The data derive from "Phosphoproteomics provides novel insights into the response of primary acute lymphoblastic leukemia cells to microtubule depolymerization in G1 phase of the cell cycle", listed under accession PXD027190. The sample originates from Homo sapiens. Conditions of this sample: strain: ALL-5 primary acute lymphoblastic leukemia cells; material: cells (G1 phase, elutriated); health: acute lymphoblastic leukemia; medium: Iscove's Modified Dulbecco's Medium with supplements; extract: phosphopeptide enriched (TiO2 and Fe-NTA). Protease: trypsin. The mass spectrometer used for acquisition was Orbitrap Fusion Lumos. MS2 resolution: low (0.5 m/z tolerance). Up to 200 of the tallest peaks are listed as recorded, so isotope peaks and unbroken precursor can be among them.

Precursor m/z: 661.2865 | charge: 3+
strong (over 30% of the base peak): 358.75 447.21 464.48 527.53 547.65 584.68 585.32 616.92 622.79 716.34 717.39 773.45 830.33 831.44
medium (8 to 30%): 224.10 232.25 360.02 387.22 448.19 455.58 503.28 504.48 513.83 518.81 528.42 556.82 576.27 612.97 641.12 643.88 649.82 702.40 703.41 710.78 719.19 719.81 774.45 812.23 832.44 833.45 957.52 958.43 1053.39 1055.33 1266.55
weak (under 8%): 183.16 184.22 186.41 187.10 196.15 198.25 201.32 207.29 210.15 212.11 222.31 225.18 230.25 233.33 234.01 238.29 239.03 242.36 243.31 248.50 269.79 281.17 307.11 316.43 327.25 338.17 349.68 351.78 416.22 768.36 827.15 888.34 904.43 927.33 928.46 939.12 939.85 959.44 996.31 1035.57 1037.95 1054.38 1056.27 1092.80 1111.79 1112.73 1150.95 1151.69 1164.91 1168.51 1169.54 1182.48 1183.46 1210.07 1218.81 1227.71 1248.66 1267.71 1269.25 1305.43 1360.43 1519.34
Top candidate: [+229.1629]-SGEQAEGS[+79.9663]PGGPGDSQGR (confident)
Modified residues: a TMT 6/10/11-plex tag on the N-terminus and phosphorylation on S8
Calculated monoisotopic mass: 1980.8377 Da
Explained intensity: 71%
Cleavages seen: 13 of 17
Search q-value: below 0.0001
Protein: Cyclin-dependent kinase inhibitor 1 (CDKN1A, P38936)
Residues: 123-140
Fragment ions:
224.10: y4 2+
232.25: y2
351.78: b5 2+
358.75: y7 2+
387.22: y8 2+
447.21: y4
448.19: y4 isotope
464.48: y10 2+
503.28: b3
527.53: y12-H3PO4 2+ or b9-H3PO4 2+
547.65: y11 2+
576.27: y12 2+
584.68: b11-H3PO4 2+
641.12: y13 2+
702.40: b5
703.41: b5 isotope
710.78: b13 2+
716.34: y7
717.39: y7 isotope
719.81: b14-H3PO4 2+
768.36: b14 2+
773.45: y8
774.45: y8 isotope
812.23: b15 2+
827.15: b16-H3PO4 2+
830.33: y9
831.44: b6
832.44: b6 isotope
888.34: b7
904.43: b17 2+
927.33: y10
928.46: y10 isotope
957.52: b8-H3PO4
958.43: b8-H3PO4 isotope
1053.39: y12-H3PO4
1054.38: y12-H3PO4 isotope
1055.33: b8
1056.27: b8 isotope
1168.51: b11-H3PO4
1169.54: b11-H3PO4 isotope
1266.55: b11
1267.71: b11 isotope